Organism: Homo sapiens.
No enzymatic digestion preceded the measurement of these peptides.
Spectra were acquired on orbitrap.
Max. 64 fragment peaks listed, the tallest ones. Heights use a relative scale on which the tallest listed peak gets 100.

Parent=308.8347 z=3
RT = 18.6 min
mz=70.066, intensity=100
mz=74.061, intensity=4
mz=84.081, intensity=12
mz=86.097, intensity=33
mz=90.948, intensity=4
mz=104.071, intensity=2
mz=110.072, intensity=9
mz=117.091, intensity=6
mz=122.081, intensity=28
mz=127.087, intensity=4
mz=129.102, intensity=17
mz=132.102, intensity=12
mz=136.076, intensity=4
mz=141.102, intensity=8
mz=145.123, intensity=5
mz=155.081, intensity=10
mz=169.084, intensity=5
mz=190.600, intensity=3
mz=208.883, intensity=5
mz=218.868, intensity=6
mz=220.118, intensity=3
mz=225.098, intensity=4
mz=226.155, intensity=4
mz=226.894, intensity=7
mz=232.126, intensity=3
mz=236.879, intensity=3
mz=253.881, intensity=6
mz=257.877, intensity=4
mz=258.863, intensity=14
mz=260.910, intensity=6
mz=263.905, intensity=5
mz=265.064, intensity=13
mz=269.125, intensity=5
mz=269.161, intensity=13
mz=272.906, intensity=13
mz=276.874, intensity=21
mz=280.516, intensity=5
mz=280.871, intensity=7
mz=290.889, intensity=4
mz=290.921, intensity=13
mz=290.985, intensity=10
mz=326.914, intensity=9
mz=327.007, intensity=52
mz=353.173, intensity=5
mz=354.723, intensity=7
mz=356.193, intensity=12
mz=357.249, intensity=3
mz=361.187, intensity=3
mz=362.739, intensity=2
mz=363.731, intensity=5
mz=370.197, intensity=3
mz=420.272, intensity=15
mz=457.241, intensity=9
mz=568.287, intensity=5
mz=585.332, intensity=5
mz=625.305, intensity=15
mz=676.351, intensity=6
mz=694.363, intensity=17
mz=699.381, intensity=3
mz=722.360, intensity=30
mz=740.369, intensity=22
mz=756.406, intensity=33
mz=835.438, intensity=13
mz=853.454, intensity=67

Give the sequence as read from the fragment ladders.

Precursor m/z 308.8347, charge 3+, neutral mass 923.482 Da.

y ions read from the C-terminal end; the starting point is water plus a proton (19.018):
y1 132.102: +113.084 = L/I
y2 269.161: +137.059 = H
y3 356.193: +87.032 = S
y4 457.241: +101.048 = T
y5 585.332: +128.091 = K
y6 699.381: +114.049 = N
y7 756.406: +57.025 = G
y8 853.454: +97.048 = P
Mass difference, last y ion to MH+: 71.04 = A

Peptide matched to the spectrum: APGNKTSHL, computed mass 923.482 Da. Caveat: nothing in these steps tells L from I.

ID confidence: 0.99
Assignments: P immonium (70.066), y8 (853.454), y7 (756.406), L/I immonium (86.097), y2 (269.161), y8-H2O (835.438), y3 (356.193), K-NH3 immonium (84.081), y1 (132.102), internal PG (155.081), y4 (457.241), H immonium (110.072), a2 (141.102), y5 (585.332), internal PGN (269.125), internal SH (225.098), internal PG-CO (127.087), T immonium (74.061), y4-H2O++ (220.118), y6 (699.381)